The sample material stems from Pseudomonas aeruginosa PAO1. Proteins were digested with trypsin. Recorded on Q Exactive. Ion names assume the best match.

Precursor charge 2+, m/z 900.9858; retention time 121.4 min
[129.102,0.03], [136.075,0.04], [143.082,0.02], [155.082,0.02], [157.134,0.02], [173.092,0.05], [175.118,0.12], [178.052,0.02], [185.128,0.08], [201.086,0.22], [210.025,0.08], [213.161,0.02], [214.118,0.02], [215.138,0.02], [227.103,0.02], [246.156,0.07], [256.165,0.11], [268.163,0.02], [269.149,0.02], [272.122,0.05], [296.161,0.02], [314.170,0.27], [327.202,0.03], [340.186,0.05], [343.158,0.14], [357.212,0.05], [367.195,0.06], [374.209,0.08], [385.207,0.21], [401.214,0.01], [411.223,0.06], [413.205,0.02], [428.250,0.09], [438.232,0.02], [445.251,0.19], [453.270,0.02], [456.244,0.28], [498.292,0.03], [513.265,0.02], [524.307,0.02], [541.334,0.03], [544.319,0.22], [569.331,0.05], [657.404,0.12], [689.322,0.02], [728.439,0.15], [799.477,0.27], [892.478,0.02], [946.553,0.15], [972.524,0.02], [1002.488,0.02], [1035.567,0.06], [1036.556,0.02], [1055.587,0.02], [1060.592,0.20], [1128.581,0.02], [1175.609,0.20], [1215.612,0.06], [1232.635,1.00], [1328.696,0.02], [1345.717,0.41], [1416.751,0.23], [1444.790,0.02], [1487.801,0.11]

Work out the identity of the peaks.
ion	m/z
internal AA	143.08
internal IA-CO	157.13
a2+	173.09
y1+	175.12
internal IA	185.13
b2+	201.09
internal IV	213.16
y2+	246.16
internal IAA	256.17
b3-H2O+	296.16
b3+	314.17
a4+	357.21
b4-H2O+	367.20
b4+	385.21
a5+	428.25
b5-H2O+	438.23
y4+	445.25
b5+	456.24
a6+	541.33
y5+	544.32
b6+	569.33
y6+	657.40
y7+	728.44
y8+	799.48
y9+	946.55
b10+	1002.49
y10+	1060.59
y11+	1175.61
y12-NH3+	1215.61
y12+	1232.64
y13-NH3+	1328.70
y13+	1345.72
y14+	1416.75
y15+	1487.80

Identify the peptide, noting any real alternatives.
AEIAALGDNFAAIVAQAR
ID confidence: 0.99

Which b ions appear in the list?
b2, b3, b4, b5, b6 and b10.